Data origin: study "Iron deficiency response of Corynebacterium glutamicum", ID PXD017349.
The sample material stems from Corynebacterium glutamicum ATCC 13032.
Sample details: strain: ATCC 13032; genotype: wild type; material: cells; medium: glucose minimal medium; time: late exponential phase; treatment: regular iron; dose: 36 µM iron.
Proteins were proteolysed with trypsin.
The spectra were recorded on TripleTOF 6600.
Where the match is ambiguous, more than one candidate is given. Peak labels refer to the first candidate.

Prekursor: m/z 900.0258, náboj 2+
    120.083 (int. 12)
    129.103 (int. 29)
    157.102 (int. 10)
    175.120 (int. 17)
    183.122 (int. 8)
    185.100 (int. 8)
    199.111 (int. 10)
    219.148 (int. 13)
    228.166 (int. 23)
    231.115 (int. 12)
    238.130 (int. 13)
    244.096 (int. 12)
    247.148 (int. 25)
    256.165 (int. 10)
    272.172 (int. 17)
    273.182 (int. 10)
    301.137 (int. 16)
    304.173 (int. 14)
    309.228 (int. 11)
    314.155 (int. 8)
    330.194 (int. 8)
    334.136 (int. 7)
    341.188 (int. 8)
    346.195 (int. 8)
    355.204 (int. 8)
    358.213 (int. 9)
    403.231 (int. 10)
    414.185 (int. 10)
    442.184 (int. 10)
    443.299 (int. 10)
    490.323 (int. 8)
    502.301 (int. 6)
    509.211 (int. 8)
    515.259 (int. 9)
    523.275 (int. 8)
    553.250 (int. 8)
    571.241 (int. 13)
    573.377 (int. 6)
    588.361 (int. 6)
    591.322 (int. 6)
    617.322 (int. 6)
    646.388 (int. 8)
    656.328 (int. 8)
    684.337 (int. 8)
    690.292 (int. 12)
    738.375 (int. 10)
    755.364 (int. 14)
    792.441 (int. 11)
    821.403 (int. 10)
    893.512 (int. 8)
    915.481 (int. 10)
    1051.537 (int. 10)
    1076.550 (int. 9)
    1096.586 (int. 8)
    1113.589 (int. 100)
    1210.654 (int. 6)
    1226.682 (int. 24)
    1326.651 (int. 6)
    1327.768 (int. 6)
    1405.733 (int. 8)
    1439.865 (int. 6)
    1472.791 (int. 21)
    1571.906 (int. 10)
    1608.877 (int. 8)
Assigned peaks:
m/z 175.120: y1
m/z 915.481: y8
m/z 1113.589: y10
m/z 1226.682: y11
m/z 1472.791: y13
m/z 1571.906: y14
m/z 573.377: b5
m/z 309.228: b3-18
m/z 256.165: int(AIA)
m/z 120.083: imm. F
Possible identities:
#1 VKVFVIPTNEELAIAR (90%)
PTMs: none; Elemental formula: C83H139N21O23; Calculated monoisotopic mass: 1798.0353 Da; Error: +1.0 ppm; Backbone bonds with an ion: 6 of 15; Protein: Acetate kinase (ackA, P77845); Position in protein: 376-391; Precursor neutral mass: 1798.037 Da